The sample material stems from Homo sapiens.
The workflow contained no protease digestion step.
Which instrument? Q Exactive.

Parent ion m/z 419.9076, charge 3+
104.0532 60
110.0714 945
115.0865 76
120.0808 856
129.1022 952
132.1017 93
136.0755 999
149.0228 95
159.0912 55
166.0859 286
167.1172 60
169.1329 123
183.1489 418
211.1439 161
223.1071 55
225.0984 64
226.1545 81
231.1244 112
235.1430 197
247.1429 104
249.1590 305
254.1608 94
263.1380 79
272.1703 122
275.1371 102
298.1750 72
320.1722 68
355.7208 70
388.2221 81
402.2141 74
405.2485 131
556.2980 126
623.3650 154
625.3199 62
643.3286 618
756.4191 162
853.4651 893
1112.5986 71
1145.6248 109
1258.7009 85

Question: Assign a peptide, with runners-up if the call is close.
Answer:
* KYLPISHPRF | 0.99

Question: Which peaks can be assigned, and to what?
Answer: 136.08 -> immonium Y | 110.07 -> immonium H | 853.47 -> y7 | 120.08 -> immonium F | 643.33 -> y5 | 183.15 -> int LP-CO | 166.09 -> y1 | 756.42 -> y6 | 211.14 -> int LP | 405.25 -> b3 | 556.30 -> y4 | 275.14 -> b2-NH3 | 254.16 -> int PR | 388.22 -> b3-NH3 | 402.21 -> y3-NH3 | 298.18 -> int PIS | 225.10 -> int SH | 625.32 -> y5-H2O

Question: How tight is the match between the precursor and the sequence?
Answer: Error -1.6 ppm vs. calculated m/z 419.9083.

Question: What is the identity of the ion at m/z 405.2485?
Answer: m/z 405.2485 is due to b3, that is, the first 3 residues (KYL), charge 1+.